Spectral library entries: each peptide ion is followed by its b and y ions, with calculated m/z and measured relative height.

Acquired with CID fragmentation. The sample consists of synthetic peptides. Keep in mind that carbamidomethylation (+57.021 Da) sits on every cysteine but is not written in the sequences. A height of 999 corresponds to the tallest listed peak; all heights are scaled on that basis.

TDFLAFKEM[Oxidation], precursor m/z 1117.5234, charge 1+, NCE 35
364.15  30 b3, 423.19  217 y3, 477.23  23 b4, 548.27  183 b5, 570.26  315 y4, 641.30  192 y5, 695.34  335 b6, 754.38  55 y6
823.43  103 b7, 901.45  549 y7, 952.48  999 b8, 1016.48  9 y8

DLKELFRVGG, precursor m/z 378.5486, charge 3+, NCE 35
133.06  49 y2, 179.11  4 b3^2+, 229.12  252 b2, 232.13  151 y3, 243.63  34 b4^2+, 268.15  325 y5^2+, 300.17  155 b5^2+, 324.70  117 y6^2+
357.21  58 b3, 388.23  570 y4, 389.22  125 y7^2+, 451.76  483 b7^2+, 453.26  999 y8^2+, 486.26  207 b4, 501.29  385 b8^2+, 509.81  39 y9^2+
529.80  260 b9^2+, 535.30  683 y5, 599.34  237 b5, 648.38  20 y6, 746.41  1 b6, 777.43  13 y7, 902.51  1 b7

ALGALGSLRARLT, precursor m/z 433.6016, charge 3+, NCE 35
185.13  103 b2, 195.13  1 y3^2+, 233.15  5 y2, 242.15  10 b3, 308.70  2 y5^2+, 313.19  19 b4, 365.24  2 y6^2+, 389.25  8 y3
408.76  3 y7^2+, 420.26  3 b9^2+, 426.27  20 b5, 460.29  3 y4, 483.29  1 b6, 493.81  94 y9^2+, 529.33  35 y10^2+, 533.83  5 b11^2+
557.84  999 y11^2+, 570.32  1 b7, 614.38  21 y12^2+, 616.39  2 y5, 683.41  1 b8, 729.47  1 y6, 986.61  1 y9

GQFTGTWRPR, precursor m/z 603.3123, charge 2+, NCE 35
175.12  79 y1, 186.09  281 b2, 272.17  668 y2, 333.16  189 b3, 358.20  70 y5^2+, 386.71  176 y6^2+, 428.27  243 y3, 434.20  83 b4
437.24  346 y7^2+, 491.22  39 b5, 510.77  727 y8^2+, 516.26  12 b9^2+, 574.80  323 y9^2+, 592.27  40 b6, 614.35  149 y4, 715.40  148 y5
772.42  328 y6, 778.35  16 b7, 873.47  272 y7, 934.45  999 b8, 1020.54  218 y8, 1031.51  140 b9